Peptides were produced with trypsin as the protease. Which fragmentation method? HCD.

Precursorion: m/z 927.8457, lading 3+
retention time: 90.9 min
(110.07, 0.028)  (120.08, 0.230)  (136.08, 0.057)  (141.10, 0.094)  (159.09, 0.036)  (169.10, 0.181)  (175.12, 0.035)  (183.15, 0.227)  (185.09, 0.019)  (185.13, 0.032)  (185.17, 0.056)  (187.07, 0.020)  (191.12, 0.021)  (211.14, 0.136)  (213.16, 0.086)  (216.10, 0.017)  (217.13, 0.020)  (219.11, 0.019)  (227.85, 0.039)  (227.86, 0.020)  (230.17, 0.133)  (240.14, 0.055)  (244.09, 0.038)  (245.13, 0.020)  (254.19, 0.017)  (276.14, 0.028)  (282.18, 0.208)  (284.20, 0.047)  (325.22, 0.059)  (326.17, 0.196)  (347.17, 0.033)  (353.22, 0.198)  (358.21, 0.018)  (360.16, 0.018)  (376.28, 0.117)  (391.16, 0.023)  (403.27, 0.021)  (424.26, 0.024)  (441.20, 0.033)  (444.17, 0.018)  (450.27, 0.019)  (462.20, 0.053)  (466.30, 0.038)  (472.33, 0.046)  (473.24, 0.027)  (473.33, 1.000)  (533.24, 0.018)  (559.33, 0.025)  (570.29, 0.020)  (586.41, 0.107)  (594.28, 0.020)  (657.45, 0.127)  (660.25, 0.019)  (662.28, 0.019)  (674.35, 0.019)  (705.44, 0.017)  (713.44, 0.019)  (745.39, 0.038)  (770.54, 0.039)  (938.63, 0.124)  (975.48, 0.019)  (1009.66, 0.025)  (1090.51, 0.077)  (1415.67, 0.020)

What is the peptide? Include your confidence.
1) IVAFQDAETDPIDFPIAPALAIPK[TMT6plex] - 0.99

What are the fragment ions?
120.08	F immonium
141.10	internal-AP-CO
169.10	internal-AP
183.15	internal-PI-CO
185.13	internal-IA
185.17	a2+
187.07	internal-DA
191.12	internal-AF-CO
211.14	internal-PI
213.16	b2+
216.10	internal-QD-CO
217.13	internal-FP-CO
219.11	internal-AF
230.17	intact tag
240.14	internal-APA
244.09	internal-QD
245.13	internal-FP
276.14	internal-FQ
282.18	internal-PIA
284.20	b3+
326.17	internal-DPI
347.17	internal-AFQ
353.22	internal-IAPA
358.21	internal-FPI
360.16	internal-DFP
376.28	y1+
391.16	internal-FQD
441.20	internal-DPID
444.17	internal-QDAE
450.27	internal-PIAPA
462.20	internal-AFQD
466.30	internal-PALAI
473.24	internal-PIDF
473.33	y2+
559.33	b5+
570.29	internal-PIDFP
586.41	y3+
657.45	y4+
674.35	b6+
745.39	b7+
770.54	y5+
938.63	y7+
975.48	b9+
1009.66	y8+
1090.51	b10+
1415.67	b13+

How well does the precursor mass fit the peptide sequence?
Against the calculated m/z of 927.8474, the error is -1.8 ppm.

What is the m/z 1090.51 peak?
m/z 1090.51 = b10+; the first 10 residues (IVAFQDAETD), charge 1+.